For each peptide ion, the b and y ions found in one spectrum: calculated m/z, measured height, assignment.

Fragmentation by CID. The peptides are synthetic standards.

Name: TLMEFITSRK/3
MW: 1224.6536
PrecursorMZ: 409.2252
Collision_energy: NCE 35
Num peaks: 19
147.113 1 y1
152.111 1 y2++
195.627 1 y3++
215.139 8 b2
246.150 1 y4++
303.214 1 y2
346.180 1 b3
376.227 2 y6++
390.246 1 y3
440.748 3 y7++
475.222 1 b4
491.294 1 y4
506.268 100 y8++
562.810 3 y9++
604.378 1 y5
622.291 1 b5
735.375 1 b6
751.446 1 y6
880.489 1 y7

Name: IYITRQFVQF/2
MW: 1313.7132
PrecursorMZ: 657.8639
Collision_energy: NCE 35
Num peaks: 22
277.155 20 b2
294.145 18 y2
324.197 1 b5++
388.227 1 b6++
390.239 2 b3
393.213 8 y3
461.761 1 b7++
491.286 1 b4
511.295 11 b8++
519.790 11 y8++
540.282 3 y4
575.324 100 b9++
601.322 1 y9++
647.388 6 b5
668.340 2 y5
775.446 7 b6
824.441 3 y6
922.515 20 b7
925.489 9 y7
1021.583 63 b8
1038.573 11 y8
1149.641 2 b9

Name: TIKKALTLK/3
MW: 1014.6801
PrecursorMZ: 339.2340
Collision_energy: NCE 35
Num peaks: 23
147.113 24 y1
172.121 1 b3++
181.126 3 y3++
215.139 21 b2
236.168 11 b4++
237.668 4 y4++
260.197 8 y2
271.687 9 b5++
273.186 5 y5++
328.229 79 b6++
343.234 4 b3
361.245 21 y3
378.753 8 b7++
401.281 100 y7++
457.823 24 y8++
471.329 17 b4
474.329 9 y4
542.366 6 b5
545.366 12 y5
655.450 13 b6
673.461 9 y6
756.498 1 b7
801.556 1 y7

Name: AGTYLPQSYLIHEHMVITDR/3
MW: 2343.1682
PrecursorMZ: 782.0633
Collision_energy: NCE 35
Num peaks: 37
230.114 1 b3
252.642 1 y4++
290.146 1 y2
302.177 1 y5++
367.697 1 y6++
391.194 3 y3
393.177 4 b4
436.226 1 y7++
500.748 1 y8++
504.278 3 y4
506.261 17 b5
569.277 5 y9++
603.314 3 b6
603.346 3 y5
625.819 3 y10++
682.361 6 y11++
731.372 2 b7
763.893 4 y12++
807.409 9 y13++
818.404 1 b8
871.422 8 b15++
871.438 8 y14++
871.445 8 y7
920.956 100 b16++
976.507 64 y16++
977.498 17 b17++
981.468 1 b9
1000.488 1 y8
1085.536 3 b19++
1094.552 1 b10
1108.562 3 y18++
1137.547 2 y9
1207.636 1 b11
1250.631 1 y10
1344.695 1 b12
1613.810 1 y13
1838.922 1 y15

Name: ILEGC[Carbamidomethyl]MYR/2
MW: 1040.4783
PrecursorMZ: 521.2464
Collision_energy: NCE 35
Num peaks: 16
175.119 3 y1
227.175 26 b2
315.130 1 y4++
338.182 6 y2
356.218 8 b3
408.162 6 y6++
413.239 3 b4
464.704 11 y7++
469.223 6 y3
573.270 2 b5
629.253 7 y4
686.275 34 y5
704.311 3 b6
815.317 100 y6
867.374 3 b7
928.402 6 y7